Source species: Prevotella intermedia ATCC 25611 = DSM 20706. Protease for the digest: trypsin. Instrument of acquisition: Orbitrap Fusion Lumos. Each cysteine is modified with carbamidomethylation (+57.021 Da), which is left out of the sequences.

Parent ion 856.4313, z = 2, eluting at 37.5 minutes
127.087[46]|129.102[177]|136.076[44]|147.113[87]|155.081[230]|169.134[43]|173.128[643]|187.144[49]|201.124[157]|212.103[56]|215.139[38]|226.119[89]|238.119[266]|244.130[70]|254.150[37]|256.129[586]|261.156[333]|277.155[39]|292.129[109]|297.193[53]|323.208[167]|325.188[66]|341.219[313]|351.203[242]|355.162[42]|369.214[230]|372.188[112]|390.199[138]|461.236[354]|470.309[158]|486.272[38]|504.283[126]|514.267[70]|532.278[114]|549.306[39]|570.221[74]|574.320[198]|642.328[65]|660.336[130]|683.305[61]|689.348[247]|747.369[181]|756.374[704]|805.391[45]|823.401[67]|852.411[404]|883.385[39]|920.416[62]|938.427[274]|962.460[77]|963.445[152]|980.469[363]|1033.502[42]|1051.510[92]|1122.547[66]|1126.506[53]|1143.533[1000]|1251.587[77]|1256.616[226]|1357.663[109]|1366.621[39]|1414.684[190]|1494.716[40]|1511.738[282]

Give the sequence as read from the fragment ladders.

The neutral mass calculated from the precursor m/z 856.4313 and charge 2+ is 1710.848 Da.

From the C-terminus, the y series, with water plus one proton (19.018) as its origin:
y1 147.113: +128.095 = K
y2 261.156: +114.043 = N
y3 390.199: +129.043 = E
y4 461.236: +71.037 = A
y5 574.320: +113.084 = L/I
y6 689.348: +115.028 = D
y7 852.411: +163.063 = Y
y8 980.469: +128.058 = Q
y9 1143.533: +163.064 = Y
y10 1256.616: +113.083 = L/I
y11 1357.663: +101.047 = T
y12 1414.684: +57.021 = G
y13 1511.738: +97.054 = P
Step from the final y ion to the whole peptide (MH+): 200.12 = possibly L/I + S, or T + V

These singly charged ions give only part of the sequence: <200.12>PGTLYQYDLAENK. Leu and Ile weigh the same, so both are written L.

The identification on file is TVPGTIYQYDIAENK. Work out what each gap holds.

TV accounts for the 200.12 gap (calc. 200.116).
Its calculated mass is 1710.846 Da, and the precursor gives 1710.848.

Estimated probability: 0.99
Matched peaks: int PG-CO (127.087); y1-H2O (129.102); imm(Y) (136.076); y1 (147.113); int PG (155.081); a2 (173.128); int TI-CO (187.144); b2 (201.124); int TI (215.139); int PGT-H2O (238.119); y2-NH3 (244.130); int VPG (254.150); int PGT (256.129); y2 (261.156); int IY (277.155); int YQ (292.129); int PGTI (369.214); y3-H2O (372.188); y3 (390.199); y4 (461.236); int PGTIY (532.278); int YQYD (570.221); y5 (574.320); int PGTIYQ (660.336); y6 (689.348); y13-H2O(2+) (747.369); y13(2+) (756.374); y7 (852.411); y8-H2O (962.460); y8-NH3 (963.445); y8 (980.469); y9-NH3 (1126.506); y9 (1143.533); y10 (1256.616); y11 (1357.663); y12 (1414.684); y13-NH3 (1494.716); y13 (1511.738)